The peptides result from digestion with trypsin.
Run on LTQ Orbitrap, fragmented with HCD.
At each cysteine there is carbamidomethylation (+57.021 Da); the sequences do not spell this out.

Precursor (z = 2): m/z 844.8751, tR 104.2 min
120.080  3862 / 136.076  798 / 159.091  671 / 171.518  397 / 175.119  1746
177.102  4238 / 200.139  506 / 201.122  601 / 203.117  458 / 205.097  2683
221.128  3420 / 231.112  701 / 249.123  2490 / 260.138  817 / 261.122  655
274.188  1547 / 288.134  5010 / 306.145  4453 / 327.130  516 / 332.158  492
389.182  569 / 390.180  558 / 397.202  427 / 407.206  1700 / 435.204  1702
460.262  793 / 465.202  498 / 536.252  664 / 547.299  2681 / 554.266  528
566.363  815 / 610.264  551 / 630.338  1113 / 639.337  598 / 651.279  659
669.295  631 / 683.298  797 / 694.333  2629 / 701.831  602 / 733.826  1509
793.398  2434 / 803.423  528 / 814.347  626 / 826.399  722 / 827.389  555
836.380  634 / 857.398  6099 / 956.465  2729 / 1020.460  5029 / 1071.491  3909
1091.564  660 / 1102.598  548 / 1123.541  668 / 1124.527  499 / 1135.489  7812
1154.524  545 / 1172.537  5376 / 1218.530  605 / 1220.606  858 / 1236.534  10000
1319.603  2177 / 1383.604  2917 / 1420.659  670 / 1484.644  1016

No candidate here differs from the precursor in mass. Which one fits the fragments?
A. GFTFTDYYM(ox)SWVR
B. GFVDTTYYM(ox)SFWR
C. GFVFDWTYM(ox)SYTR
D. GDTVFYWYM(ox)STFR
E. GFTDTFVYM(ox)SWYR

A

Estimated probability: 0.99
Peak assignments:
mz,ion
1236.534,y_9
1135.489,y_8
857.398,y_6
1172.537,y_9-CH4SO
1020.460,y_7
288.134,b_3-H2O
306.145,b_3
177.102,a_2
1071.491,y_8-CH4SO
120.080,F immonium
221.128,int. FT-CO
1383.604,y_10
956.465,y_7-CH4SO
205.097,b_2
547.299,y_4
694.333,y_5
249.123,int. FT
793.398,y_6-CH4SO
1319.603,y_10-CH4SO
175.119,y_1
435.204,b_4-H2O
274.188,y_2
733.826,y_11-H2O 2+
630.338,y_5-CH4SO
1484.644,y_11
136.076,Y immonium
683.298,y_10-H2O 2+
460.262,y_3
231.112,int. FT-H2O
159.091,W immonium
1420.659,y_11-CH4SO
536.252,b_5-H2O
651.279,b_6-H2O
669.295,b_6
814.347,b_7-H2O
1218.530,y_9-H2O
610.264,y_9-NH3 2+
554.266,b_5
465.202,int. TFTD